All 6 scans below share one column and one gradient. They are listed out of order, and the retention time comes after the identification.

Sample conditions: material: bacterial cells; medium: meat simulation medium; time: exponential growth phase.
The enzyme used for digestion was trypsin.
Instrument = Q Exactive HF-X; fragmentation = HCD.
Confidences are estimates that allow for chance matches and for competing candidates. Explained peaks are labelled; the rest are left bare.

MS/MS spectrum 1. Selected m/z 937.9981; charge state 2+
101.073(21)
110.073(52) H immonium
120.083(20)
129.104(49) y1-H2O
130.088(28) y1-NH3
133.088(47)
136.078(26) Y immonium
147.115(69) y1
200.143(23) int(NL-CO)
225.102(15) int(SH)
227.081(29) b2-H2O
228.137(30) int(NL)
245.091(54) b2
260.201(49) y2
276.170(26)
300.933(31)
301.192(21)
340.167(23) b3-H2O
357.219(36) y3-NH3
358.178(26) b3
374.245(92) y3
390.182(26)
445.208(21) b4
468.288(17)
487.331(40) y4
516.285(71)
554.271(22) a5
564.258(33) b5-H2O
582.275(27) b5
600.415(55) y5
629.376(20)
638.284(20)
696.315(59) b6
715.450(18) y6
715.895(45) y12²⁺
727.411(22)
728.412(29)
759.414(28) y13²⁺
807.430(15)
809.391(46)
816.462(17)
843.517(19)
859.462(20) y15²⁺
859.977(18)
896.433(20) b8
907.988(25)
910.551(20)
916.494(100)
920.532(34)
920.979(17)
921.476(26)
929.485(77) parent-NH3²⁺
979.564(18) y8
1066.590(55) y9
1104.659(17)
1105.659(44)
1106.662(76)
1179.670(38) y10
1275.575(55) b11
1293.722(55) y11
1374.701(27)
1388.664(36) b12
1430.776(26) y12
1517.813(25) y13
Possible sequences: {"(carb)-NSLSHNLSTYDLLNIK": "good"}
Recorded at 57.5 min

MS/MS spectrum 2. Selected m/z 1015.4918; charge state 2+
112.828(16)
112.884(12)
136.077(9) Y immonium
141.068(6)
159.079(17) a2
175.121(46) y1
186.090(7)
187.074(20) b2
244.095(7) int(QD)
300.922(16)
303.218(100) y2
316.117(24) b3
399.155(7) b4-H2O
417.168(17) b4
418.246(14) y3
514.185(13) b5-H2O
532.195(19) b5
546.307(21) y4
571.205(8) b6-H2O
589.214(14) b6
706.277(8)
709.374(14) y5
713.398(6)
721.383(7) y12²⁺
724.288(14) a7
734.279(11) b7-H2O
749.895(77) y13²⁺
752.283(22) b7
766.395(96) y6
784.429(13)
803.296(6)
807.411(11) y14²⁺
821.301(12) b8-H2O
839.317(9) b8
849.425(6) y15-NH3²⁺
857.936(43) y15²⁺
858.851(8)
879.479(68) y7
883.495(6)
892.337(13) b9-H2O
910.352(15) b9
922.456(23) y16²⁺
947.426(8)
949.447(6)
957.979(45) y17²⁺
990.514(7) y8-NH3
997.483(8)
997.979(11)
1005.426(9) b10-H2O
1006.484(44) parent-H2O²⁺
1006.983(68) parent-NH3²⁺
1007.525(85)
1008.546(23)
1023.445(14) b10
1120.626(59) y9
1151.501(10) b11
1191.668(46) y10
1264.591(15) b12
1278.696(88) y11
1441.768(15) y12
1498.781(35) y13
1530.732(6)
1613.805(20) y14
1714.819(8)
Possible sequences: {"N(deam)AETDGYSALQLGYQDKR": "firm"}
Recorded at 45.6 min

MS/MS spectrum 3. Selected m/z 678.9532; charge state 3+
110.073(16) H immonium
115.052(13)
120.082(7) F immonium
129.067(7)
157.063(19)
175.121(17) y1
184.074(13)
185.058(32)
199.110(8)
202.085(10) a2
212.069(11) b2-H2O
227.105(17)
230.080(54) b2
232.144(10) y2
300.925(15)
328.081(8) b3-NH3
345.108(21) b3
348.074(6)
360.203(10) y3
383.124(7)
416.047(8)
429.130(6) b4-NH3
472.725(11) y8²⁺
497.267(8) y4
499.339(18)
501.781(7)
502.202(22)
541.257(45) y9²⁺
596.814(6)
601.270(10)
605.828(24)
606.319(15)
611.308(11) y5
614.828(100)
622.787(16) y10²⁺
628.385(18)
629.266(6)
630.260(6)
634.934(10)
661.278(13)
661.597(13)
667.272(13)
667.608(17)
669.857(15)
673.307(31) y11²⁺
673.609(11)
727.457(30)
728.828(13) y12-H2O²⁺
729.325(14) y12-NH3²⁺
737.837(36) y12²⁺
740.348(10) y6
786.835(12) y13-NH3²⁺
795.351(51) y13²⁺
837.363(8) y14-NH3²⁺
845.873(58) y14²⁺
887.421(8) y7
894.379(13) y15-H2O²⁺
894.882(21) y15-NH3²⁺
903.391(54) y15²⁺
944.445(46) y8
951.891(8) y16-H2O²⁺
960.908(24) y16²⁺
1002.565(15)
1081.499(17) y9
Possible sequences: {"NN(deam)DTDETYHGFENHQGR": "good", "N(deam)NDTDETYHGFENHQGR": "speculative"}
Recorded at 30.7 min

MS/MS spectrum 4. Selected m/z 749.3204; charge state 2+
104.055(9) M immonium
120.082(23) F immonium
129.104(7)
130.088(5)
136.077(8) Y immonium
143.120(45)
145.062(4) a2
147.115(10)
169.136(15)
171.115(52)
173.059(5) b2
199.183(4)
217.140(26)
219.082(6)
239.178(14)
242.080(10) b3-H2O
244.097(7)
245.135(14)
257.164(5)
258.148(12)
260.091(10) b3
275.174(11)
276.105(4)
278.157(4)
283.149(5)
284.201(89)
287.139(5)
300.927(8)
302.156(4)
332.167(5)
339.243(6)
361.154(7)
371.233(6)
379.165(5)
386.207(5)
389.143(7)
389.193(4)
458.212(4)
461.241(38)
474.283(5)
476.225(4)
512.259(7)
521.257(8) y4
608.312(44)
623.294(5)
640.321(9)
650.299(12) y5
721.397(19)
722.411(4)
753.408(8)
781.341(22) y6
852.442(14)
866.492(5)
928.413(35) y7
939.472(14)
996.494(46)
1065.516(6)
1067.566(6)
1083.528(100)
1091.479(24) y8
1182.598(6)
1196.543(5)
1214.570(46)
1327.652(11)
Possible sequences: {"N(deam)GSFYFMEMNTR": "firm"}
Recorded at 56.6 min

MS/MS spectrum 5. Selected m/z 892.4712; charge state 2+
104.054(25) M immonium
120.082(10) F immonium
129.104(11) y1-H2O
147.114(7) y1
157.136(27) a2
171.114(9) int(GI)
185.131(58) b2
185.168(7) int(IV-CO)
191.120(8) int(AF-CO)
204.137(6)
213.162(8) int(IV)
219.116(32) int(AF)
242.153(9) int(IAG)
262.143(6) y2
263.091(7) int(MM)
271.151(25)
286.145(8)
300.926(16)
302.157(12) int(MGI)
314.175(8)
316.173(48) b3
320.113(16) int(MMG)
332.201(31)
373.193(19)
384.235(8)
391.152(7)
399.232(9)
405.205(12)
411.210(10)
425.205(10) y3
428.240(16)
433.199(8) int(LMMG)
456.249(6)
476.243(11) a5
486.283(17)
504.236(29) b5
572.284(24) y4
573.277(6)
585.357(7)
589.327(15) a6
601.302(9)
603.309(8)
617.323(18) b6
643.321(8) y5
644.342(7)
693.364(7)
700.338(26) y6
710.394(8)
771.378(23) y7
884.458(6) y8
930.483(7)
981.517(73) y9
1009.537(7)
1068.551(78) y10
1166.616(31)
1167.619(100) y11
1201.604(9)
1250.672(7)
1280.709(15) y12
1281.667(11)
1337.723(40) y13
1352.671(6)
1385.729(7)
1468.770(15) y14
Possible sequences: {"ALMMGIVSPIAGAFYDK": "firm"}
Recorded at 63.4 min

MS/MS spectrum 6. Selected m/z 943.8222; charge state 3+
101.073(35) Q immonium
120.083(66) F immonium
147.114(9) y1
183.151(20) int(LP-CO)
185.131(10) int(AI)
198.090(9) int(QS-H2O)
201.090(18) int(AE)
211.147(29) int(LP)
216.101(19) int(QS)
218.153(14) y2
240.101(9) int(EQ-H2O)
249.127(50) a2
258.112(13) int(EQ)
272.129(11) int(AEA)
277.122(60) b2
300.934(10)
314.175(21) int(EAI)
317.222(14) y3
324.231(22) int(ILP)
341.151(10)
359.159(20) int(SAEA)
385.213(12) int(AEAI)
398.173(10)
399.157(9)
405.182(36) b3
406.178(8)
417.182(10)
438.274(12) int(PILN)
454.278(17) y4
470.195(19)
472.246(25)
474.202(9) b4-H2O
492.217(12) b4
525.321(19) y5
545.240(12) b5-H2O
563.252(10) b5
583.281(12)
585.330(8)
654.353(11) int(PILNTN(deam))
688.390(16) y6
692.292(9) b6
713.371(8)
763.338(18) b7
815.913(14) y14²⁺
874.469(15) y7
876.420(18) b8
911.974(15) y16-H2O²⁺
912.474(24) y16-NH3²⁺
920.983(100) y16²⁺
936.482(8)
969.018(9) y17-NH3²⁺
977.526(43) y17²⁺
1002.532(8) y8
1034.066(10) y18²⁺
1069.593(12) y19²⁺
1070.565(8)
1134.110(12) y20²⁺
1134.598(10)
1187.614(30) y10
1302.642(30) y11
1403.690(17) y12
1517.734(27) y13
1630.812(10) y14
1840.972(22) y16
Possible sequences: {"FEQSAEAILPILNTN(deam)GQQWYAHVAK": "firm"}
Recorded at 59.4 min